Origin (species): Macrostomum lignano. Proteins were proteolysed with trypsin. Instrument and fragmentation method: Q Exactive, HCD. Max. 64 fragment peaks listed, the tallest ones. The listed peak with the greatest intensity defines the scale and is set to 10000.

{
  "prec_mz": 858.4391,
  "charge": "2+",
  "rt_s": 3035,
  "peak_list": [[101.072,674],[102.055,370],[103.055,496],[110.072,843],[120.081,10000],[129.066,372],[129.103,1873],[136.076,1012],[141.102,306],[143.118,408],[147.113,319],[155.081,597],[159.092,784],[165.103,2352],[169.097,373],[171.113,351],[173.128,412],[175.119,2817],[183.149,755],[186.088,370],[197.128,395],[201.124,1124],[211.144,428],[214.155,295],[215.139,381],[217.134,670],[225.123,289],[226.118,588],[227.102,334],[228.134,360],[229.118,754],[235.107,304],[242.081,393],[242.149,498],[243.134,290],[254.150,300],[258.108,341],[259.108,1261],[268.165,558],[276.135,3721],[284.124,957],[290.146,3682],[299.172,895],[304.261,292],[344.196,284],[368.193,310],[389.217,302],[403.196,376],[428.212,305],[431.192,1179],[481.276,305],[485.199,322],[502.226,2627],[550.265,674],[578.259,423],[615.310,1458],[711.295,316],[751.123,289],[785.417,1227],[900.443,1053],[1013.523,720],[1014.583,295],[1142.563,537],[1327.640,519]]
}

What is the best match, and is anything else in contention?
FQLGQEIDAVLPDDR
ID confidence: probable, 90%
Next best: nothing close

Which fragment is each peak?
101.07 (imm(Q)) | 102.06 (imm(E)) | 120.08 (imm(F)) | 143.12 (int LG-CO) | 171.11 (int LG) | 175.12 (y1) | 183.15 (int LP-CO) | 186.09 (int GQ) | 201.12 (int ID-CO) | 211.14 (int LP) | 214.16 (int QL-CO) | 215.14 (int EI-CO) | 225.12 (int EI-H2O) | 229.12 (int ID) | 242.15 (int QL) | 243.13 (int EI) | 258.11 (int QE) | 259.11 (b2-NH3) | 276.14 (b2) | 290.15 (y2) | 299.17 (int QLG) | 389.22 (b3) | 428.21 (int LGQE) | 485.20 (y4-NH3) | 502.23 (y4) | 615.31 (y5) | 785.42 (y7) | 900.44 (y8) | 1013.52 (y9) | 1142.56 (y10) | 1327.64 (y12)

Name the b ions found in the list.
b2 and b3.

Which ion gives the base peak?
The ion imm(F) accounts for m/z 120.081: the immonium ion of phenylalanine.

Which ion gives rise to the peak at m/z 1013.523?
m/z 1013.523 corresponds to y9, i.e. the last 9 residues (IDAVLPDDR), charge 1+.